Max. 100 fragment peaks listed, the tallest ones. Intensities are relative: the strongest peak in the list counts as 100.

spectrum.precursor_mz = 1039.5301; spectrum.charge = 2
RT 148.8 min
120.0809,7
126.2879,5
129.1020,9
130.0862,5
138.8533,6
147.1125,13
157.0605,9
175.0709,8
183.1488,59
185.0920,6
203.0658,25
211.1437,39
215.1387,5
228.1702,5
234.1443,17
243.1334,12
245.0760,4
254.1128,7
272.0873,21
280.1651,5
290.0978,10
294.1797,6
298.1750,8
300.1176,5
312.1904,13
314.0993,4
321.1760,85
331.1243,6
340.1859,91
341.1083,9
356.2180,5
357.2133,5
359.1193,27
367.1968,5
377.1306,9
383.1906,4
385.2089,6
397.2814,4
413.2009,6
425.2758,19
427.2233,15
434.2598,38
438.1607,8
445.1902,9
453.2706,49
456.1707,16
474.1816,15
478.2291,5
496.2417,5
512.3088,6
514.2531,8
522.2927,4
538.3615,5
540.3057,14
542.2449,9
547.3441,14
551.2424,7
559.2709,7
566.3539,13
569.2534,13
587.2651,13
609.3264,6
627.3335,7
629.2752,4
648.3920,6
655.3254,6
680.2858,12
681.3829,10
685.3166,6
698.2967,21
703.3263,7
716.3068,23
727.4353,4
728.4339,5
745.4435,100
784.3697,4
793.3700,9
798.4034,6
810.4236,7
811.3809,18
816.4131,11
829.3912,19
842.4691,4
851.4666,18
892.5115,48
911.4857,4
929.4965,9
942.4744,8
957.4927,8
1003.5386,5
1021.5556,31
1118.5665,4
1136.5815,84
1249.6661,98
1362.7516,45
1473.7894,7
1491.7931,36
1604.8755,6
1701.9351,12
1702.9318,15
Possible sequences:
#1 SDSSPIEIIDEFPTLISSK 99%
Modifications: none
Molecular formula: C92H148N20O34
Calculated monoisotopic mass: 2077.0467 Da
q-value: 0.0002
Fragment matches:
| m/z | ion |
|---|---|
| 147.1125 | y1 |
| 234.1443 | y2 |
| 321.1760 | y3 |
| 434.2598 | y4 |
| 547.3441 | y5 |
| 648.3920 | y6 |
| 745.4435 | y7 |
| 892.5115 | y8 |
| 1021.5556 | y9 |
| 1136.5815 | y10 |
| 1249.6661 | y11 |
| 1362.7516 | y12 |
| 1491.7931 | y13 |
| 1604.8755 | y14 |
| 1701.9351 | y15 |
| 851.4666 | y15^2+ |
| 203.0658 | b2 |
| 290.0978 | b3 |
| 377.1306 | b4 |
| 474.1816 | b5 |
| 587.2651 | b6 |
| 716.3068 | b7 |
| 829.3912 | b8 |
| 942.4744 | b9 |
| 129.1020 | y1-H2O |
| 130.0862 | y1-NH3 |
| 727.4353 | y7-H2O |
| 1003.5386 | y9-H2O |
| 1118.5665 | y10-H2O |
| 1473.7894 | y13-H2O |
| 842.4691 | y15-H2O^2+ |
| 929.4965 | y17-H2O^2+ |
| 272.0873 | b3-H2O |
| 359.1193 | b4-H2O |
| 456.1707 | b5-H2O |
| 569.2534 | b6-H2O |
| 698.2967 | b7-H2O |
| 811.3809 | b8-H2O |
| 175.0709 | a2 |
| 559.2709 | a6 |
| 183.1488 | int(PI-CO) |
| 185.0920 | int(SP) |
| 211.1437 | int(PI) |
| 215.1387 | int(TL) |
| 243.1334 | int(IE) |
| 245.0760 | int(DE) |
| 280.1651 | int(SPI-H2O) |
| 294.1797 | int(PTL-H2O) |
| 298.1750 | int(SPI) |
| 312.1904 | int(PTL) |
| 340.1859 | int(PIE) |
| 356.2180 | int(IEI) |
| 385.2089 | int(SSPI) |
| 425.2758 | int(PTLI) |
| 453.2706 | int(PIEI) |
| 512.3088 | int(PTLIS) |
| 566.3539 | int(PIEII) |
| 681.3829 | int(PIEIID) |
| 120.0809 | immonium F |
| 1702.9318 | y15 iso1 |

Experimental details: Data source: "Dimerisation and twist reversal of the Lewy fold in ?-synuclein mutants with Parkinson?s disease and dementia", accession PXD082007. The sample analysed here came from Homo sapiens. Sarkosyl-insoluble pellets dissolved in hexafluoroisopropanol, dried, reduced/alkylated in urea, digested with Lys-C then trypsin, desalted on C18/Poros R3 stage tips; label-free LC-MS/MS on Q Exactive Plus Orbitrap. Recorded for this sample: material: brain; extract: sarkosyl-insoluble fraction; method: label-free LC-MS/MS, Q Exactive Plus. Protease used: trypsin. The technique used to fragment the peptides was HCD.